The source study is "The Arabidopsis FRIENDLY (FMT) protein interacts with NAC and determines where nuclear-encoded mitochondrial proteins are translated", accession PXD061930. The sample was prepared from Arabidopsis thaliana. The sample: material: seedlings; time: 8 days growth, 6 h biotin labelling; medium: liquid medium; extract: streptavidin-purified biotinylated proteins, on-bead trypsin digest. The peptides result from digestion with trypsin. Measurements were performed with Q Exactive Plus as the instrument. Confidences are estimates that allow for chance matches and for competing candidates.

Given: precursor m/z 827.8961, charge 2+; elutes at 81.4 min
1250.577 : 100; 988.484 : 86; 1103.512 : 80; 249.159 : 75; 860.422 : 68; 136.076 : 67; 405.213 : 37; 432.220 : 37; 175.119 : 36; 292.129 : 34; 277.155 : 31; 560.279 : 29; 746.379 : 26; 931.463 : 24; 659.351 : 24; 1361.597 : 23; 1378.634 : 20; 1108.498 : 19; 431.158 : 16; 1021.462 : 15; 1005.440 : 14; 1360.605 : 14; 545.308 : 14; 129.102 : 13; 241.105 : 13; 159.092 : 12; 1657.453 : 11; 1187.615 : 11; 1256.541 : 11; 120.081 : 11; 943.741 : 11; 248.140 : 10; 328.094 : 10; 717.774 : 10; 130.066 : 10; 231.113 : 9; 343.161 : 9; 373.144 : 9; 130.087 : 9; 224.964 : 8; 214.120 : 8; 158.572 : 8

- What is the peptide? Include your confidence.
  IYQFN[Deamidated]GANSNIQER
Confidence in the match: 99%

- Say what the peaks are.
  imm F = 120.081, imm Y = 136.076, y1 = 175.119, a2 = 249.159, b2 = 277.155, int(YQ) = 292.129, b3 = 405.213, y3 = 432.220, y4 = 545.308, y5 = 659.351, y6 = 746.379, y7 = 860.422, y8 = 931.463, y9 = 988.484, y10 = 1103.512, y11 = 1250.577, y12-NH3 = 1361.597, y12 = 1378.634

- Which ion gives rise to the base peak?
  Ion: y11. m/z: 1250.577. Corresponds to the last 11 residues (FNGANSNIQER), charge 1+.

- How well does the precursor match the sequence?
  Referenced to the computed m/z of 827.8946, the error is +1.8 ppm.

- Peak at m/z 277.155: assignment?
  Ion: b2. m/z: 277.155. Corresponds to the first 2 residues (IY), charge 1+.